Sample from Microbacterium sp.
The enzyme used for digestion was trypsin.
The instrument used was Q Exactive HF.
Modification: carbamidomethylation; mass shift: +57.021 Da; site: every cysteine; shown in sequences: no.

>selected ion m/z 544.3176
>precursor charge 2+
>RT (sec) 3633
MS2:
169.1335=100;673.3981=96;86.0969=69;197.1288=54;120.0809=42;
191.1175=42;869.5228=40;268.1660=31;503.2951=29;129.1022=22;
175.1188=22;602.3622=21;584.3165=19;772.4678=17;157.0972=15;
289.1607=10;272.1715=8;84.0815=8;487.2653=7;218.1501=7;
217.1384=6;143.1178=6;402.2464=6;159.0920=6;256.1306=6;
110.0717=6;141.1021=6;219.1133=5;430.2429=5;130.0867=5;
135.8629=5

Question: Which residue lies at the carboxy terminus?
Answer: It is arginine (R).

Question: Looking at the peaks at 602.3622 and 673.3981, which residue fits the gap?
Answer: Subtraction gives 71.0359, which matches the residue mass of alanine (A) (71.0371).

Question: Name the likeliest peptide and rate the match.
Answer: AFPVAVTIGGR - confident

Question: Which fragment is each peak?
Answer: 175.1188 = y1 | 289.1607 = y3 | 402.2464 = y4 | 503.2951 = y5 | 602.3622 = y6 | 673.3981 = y7 | 772.4678 = y8 | 869.5228 = y9 | 219.1133 = b2 | 191.1175 = a2 | 169.1335 = int PV-CO | 197.1288 = int PV | 268.1660 = int PVA | 86.0969 = Imm-L/I | 120.0809 = Imm-F